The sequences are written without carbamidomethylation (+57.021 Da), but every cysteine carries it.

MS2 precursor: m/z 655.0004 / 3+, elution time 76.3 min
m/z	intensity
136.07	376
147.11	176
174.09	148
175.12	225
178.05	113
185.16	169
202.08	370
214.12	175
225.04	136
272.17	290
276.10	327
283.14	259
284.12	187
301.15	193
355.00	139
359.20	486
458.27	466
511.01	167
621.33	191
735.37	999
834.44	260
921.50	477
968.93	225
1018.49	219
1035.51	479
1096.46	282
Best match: NSVGGVATEINSVNYVSPR 99%
Elemental formula: C83H135N25O30; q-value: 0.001; Peptide ends: one end was not made by the enzyme; Order taken from the database: N1-S2, G4-I10, N11-S12
Fragment annotation: y1 +R at 175.12; y2 +P at 272.17; y3 +S at 359.20; y4 +V at 458.27; y5 +Y at 621.33; y6 +N at 735.37; y7 +V at 834.44; y9 +NS at 1035.51; b2 +NS at 202.08; b3 +V at 301.15; y9-NH3 at 1018.49; b3-H2O at 283.14; b3-NH3 at 284.12; a2 at 174.09; VN internal at 214.12; imm Y at 136.07

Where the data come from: Sample details: organism: bacterioplankton community (unclassified bacteria); material: seawater, 0.2-3 µm filter fraction (free-living bacteria); setting: coastal North Sea, 1 m depth, spring phytoplankton bloom; time: sampling day 7; time of day: 9 pm (late); fraction: gel slice 20. The proteins underwent trypsin digestion. Fragmentation by HCD; spectra measured on Q Exactive.